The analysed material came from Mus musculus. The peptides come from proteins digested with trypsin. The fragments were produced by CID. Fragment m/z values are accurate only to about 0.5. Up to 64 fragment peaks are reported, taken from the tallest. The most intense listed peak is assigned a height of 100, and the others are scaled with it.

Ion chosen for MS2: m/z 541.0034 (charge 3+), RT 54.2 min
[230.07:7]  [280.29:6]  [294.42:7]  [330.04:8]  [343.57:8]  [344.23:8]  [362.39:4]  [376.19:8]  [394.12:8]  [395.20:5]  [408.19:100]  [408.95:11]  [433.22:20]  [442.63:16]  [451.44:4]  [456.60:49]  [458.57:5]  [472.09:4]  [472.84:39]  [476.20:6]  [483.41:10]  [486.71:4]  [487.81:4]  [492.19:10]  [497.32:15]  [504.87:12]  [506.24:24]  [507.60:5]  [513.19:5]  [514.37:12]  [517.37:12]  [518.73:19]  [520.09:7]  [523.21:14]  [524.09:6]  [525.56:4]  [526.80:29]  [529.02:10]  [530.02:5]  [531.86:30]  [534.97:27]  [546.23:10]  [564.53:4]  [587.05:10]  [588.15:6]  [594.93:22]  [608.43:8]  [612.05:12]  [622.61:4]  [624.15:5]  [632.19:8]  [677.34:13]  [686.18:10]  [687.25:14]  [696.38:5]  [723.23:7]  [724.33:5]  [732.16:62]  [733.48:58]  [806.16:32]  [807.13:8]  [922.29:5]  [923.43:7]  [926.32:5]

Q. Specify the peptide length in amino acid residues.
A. Residue count: 8.

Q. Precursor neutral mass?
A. Subtract 1.00728 from the m/z and multiply the result by 3: 1619.988 Da.

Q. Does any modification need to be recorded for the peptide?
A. Yes, namely a TMT 6/10/11-plex tag on the N-terminus, a TMT 6/10/11-plex tag on K1 and a TMT 6/10/11-plex tag on K8.

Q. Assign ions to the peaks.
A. 408.19 b3²⁺; 472.84 b4²⁺; 806.16 y5; 534.97 precursor-H2O³⁺; 594.93 b6²⁺; 433.22 y2; 677.34 y4; 546.23 y3; 807.13 y5 iso1; 376.19 y1

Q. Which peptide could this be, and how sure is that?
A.
  (+229.16)-K(+229.16)LDEMLGK(+229.16) - 0.99

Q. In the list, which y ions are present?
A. y1, y2, y3, y4 and y5.

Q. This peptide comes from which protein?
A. Small integral membrane protein 12 (Smim12, Q78RX3), residues 57 to 64.

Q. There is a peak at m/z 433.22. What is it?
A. At m/z 433.22: y2, corresponding to the last 2 residues (GK), charge 1+.